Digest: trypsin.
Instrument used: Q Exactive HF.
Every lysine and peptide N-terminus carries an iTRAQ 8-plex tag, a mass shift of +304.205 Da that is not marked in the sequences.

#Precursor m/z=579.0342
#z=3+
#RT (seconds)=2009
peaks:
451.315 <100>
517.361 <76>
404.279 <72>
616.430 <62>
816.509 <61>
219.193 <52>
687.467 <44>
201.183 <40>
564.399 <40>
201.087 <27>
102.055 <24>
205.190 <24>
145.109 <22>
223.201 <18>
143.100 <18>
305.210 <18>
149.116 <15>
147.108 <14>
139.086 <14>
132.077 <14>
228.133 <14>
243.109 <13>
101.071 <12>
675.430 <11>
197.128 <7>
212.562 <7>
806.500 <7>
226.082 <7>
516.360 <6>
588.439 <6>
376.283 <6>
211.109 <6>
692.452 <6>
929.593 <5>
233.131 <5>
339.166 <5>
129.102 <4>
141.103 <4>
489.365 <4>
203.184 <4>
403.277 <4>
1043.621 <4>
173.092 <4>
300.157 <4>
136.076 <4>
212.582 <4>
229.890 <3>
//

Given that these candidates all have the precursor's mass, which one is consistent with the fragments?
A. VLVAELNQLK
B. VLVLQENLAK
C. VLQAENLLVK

Choice A (VLVAELNQLK). Matching the b and y ions to the spectrum gives 10 for A, 4 for B and 3 for C.

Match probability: 99%
Annotated peaks:
y1: 451.315
b2: 517.361
b1: 404.279
b3: 616.430
b5: 816.509
b4: 687.467
y2: 564.399
AE internal: 201.087
immonium E: 102.055
whole tag: 305.210
LN internal: 228.133
NQ internal: 243.109
immonium Q: 101.071
y3-NH3: 675.430
y4: 806.500
a3: 588.439
a1: 376.283
y3: 692.452
b6: 929.593
a2: 489.365
AE-CO internal: 173.092